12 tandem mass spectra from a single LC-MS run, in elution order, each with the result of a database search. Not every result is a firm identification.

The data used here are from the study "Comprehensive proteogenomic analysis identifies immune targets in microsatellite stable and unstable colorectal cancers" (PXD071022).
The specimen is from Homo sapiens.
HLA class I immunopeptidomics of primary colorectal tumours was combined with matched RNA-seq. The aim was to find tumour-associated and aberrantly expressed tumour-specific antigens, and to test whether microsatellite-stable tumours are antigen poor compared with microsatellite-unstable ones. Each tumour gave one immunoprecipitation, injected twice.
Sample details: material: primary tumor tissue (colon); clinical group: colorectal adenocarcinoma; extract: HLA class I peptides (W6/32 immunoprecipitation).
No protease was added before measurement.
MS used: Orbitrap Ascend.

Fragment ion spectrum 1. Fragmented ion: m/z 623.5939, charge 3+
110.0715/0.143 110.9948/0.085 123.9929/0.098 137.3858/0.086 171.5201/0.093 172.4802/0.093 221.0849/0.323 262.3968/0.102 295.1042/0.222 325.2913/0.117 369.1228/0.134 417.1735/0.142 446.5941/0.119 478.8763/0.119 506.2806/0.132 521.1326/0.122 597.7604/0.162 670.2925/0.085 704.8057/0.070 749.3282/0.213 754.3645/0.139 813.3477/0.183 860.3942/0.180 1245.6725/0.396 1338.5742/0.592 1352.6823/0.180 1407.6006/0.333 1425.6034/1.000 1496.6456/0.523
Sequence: not identified

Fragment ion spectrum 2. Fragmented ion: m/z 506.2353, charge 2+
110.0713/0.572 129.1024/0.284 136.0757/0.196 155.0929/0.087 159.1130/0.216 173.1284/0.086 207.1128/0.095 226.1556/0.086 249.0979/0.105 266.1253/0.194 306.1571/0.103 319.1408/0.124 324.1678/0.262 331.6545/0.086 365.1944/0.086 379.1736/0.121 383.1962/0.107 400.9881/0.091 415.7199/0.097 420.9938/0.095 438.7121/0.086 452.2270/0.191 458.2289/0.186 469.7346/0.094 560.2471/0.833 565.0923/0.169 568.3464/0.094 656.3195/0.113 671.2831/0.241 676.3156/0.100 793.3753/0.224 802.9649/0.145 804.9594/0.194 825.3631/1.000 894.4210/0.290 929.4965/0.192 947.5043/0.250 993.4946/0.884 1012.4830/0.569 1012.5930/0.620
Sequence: SVHQPGSHY
Certainty: very likely, 85%
Next best: -
Theoretical neutral mass: 1010.4570 Da
Matched intensity: 43%
Cleavages seen: 4 of 8
Identified fragments: imm(H) 110.07, imm(Y) 136.08, a2 159.11, int HQ 266.13, b3-H2O 306.16, y2 319.14, b3 324.17, int VHQ 365.19, int PGSH 379.17, b4 452.23, y5 560.25, y6-NH3 671.28, y7 825.36

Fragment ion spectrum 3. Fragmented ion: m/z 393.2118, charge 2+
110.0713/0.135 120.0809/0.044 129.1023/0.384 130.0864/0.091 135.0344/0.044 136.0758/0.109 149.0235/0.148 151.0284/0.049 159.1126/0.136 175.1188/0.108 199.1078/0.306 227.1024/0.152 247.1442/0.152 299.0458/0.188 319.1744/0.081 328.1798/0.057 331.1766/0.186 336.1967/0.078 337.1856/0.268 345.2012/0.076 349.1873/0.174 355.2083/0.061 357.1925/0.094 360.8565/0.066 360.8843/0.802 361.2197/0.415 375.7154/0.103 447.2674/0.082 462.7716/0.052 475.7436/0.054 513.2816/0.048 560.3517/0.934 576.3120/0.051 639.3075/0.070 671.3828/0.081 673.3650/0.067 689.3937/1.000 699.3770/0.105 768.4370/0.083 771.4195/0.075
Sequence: no confident match

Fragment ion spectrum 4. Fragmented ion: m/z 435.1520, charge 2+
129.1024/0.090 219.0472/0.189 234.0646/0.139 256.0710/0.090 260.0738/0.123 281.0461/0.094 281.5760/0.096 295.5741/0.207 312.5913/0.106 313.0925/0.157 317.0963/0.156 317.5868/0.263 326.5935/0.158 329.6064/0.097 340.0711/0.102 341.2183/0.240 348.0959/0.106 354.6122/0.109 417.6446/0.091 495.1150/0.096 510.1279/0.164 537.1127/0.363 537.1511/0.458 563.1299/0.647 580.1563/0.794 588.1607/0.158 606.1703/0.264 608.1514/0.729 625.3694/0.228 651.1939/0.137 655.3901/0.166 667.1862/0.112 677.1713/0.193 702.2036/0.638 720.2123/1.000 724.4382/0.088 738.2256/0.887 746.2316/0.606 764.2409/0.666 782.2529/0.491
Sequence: unassigned

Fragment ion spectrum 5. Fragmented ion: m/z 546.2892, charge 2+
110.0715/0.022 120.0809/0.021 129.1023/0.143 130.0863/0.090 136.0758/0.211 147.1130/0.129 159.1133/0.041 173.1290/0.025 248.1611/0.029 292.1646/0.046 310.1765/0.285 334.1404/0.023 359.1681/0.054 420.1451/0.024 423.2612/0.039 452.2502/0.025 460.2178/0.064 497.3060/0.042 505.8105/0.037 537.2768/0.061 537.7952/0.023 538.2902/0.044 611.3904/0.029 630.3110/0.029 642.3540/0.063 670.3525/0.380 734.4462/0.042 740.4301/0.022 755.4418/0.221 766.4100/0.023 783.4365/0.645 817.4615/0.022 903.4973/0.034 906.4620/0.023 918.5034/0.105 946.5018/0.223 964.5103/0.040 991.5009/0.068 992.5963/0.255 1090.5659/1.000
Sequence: no confident match

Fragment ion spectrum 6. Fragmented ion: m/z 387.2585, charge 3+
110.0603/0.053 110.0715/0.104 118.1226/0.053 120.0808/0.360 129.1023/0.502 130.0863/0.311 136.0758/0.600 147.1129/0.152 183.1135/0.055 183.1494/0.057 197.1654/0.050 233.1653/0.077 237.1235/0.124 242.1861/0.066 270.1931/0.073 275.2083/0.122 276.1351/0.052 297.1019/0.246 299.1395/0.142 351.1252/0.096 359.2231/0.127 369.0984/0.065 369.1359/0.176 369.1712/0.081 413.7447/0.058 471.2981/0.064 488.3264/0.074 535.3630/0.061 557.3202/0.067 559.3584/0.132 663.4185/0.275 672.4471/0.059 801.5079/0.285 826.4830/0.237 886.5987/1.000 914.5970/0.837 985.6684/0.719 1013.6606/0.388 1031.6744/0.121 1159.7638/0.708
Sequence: KVLFLGNLKK
Certainty: very likely, 90%
Next best: -
Theoretical neutral mass: 1158.7489 Da
Matched intensity: 42%
Cleavages seen: 5 of 9
Identified fragments: imm(F) 120.08, y1-H2O 129.10, y1-NH3 130.09, y1 147.11, y2 275.21, b4-NH3 471.30, b4 488.33, y5 559.36, y6 672.45, a9 985.67, b9 1013.66, y9 1031.67, prec 1159.76

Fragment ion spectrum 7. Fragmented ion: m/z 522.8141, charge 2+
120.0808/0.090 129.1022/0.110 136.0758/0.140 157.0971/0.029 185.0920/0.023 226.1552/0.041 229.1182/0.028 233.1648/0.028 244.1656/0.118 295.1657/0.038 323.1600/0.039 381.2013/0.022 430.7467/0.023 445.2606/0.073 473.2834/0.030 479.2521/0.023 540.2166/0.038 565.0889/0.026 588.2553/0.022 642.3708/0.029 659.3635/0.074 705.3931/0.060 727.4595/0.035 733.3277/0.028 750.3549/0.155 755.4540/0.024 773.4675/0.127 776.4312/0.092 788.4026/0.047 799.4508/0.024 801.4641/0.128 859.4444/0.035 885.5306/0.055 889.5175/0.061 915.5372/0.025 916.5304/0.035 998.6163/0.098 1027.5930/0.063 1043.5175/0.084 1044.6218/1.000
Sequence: KNNPKFLAI
Certainty: long shot, 25%
Next best: TRKSSQIPK [long shot, 25%]
The evidence is split between these peptides.
Identified fragments (first sequence): imm(F) 120.08, y8 916.53, prec 1044.62
Probably mixed in: SPAEWGQRL [z=2] - b2 185.09, y4 473.28, y5 659.36, y6 788.40, y7 859.44

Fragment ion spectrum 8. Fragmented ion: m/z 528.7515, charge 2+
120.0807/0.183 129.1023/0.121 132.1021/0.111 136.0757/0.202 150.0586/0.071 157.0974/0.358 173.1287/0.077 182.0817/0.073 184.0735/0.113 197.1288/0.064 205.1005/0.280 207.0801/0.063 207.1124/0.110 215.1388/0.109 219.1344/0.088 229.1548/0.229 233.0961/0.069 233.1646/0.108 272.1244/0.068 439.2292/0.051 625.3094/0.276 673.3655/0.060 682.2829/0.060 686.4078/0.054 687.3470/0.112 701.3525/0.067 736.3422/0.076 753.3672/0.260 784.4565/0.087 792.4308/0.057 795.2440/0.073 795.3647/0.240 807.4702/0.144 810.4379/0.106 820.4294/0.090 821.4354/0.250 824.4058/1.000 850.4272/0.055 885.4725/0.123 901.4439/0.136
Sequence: TMAQWTRY
Certainty: near certain, 98%
Next best: -
Theoretical neutral mass: 1055.4859 Da
Matched intensity: 39%
Cleavages seen: 5 of 7
Identified fragments: imm(Y) 136.08, y1 182.08, a2 205.10, b2 233.10, y3 439.23, y4 625.31, y5-NH3 736.34, y5 753.37, y6 824.41

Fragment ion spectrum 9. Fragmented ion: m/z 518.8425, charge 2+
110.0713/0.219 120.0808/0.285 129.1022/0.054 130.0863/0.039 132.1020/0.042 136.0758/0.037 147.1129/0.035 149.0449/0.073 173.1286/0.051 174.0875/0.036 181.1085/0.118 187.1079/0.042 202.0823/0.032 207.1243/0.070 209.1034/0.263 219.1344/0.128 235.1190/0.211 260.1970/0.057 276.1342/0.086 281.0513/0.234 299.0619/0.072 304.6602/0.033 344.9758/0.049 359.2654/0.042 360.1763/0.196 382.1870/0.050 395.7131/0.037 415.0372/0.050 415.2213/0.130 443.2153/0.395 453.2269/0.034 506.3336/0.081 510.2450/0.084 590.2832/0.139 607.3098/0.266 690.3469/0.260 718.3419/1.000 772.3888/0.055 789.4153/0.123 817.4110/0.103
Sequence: unassigned

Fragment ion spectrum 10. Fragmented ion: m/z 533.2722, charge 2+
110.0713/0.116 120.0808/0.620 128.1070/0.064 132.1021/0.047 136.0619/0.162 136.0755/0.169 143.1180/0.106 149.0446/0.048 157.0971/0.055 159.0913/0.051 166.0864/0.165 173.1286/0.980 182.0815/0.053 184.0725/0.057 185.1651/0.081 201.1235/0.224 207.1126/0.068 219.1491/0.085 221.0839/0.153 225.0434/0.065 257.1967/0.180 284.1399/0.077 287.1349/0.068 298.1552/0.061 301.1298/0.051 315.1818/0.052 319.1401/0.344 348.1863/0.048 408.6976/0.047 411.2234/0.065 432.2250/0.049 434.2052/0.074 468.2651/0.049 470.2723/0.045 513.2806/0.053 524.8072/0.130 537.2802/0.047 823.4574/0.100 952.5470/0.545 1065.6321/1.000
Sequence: TVFSQAIHY
Certainty: very likely, 85%
Next best: -
Theoretical neutral mass: 1064.5291 Da
Matched intensity: 43%
Cleavages seen: 4 of 8
Identified fragments: imm(H) 110.07, imm(F) 120.08, imm(Y) 136.08, a2 173.13, y1 182.08, b2 201.12, int SQA 287.13, y2-H2O 301.13, y2 319.14, y3 432.23, int FSQA 434.21

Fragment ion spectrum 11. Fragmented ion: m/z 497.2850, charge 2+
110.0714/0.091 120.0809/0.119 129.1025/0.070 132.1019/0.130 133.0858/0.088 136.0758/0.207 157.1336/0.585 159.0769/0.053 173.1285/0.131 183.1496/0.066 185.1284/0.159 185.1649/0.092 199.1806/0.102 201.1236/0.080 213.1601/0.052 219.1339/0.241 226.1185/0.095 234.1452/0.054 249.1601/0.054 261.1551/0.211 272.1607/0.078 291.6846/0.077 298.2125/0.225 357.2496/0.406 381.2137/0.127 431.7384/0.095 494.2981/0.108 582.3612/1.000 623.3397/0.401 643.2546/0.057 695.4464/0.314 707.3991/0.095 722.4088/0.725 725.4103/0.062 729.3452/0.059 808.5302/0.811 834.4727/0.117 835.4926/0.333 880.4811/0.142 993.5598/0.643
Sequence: SAIVEIFSK
Certainty: near certain, 99%
Next best: -
Theoretical neutral mass: 992.5542 Da
Matched intensity: 32%
Cleavages seen: 6 of 8
Identified fragments: imm(F) 120.08, y1-H2O 129.10, b2 159.08, y2 234.15, b3 272.16, y3 381.21, y4 494.30, y5 623.34, y6 722.41, y7 835.49, prec 993.56

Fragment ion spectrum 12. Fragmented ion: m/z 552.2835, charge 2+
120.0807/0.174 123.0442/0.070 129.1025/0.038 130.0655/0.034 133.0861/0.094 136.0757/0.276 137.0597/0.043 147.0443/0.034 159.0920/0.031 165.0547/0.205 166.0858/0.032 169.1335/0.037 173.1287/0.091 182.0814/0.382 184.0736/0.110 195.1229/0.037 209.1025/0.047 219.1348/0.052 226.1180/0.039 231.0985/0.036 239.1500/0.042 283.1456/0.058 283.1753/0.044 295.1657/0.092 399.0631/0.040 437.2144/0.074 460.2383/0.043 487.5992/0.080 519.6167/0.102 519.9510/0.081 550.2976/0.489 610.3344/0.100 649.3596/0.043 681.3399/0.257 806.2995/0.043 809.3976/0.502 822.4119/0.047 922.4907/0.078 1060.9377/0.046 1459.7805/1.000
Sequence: HALDLMQLY
Certainty: near certain, 98%
Next best: -
Theoretical neutral mass: 1102.5481 Da
Matched intensity: 43%
Cleavages seen: 6 of 8
Identified fragments: imm(Y) 136.08, y1 182.08, b2 209.10, y2 295.17, b4 437.21, b5 550.30, b6 681.34, b7 809.40, b8 922.49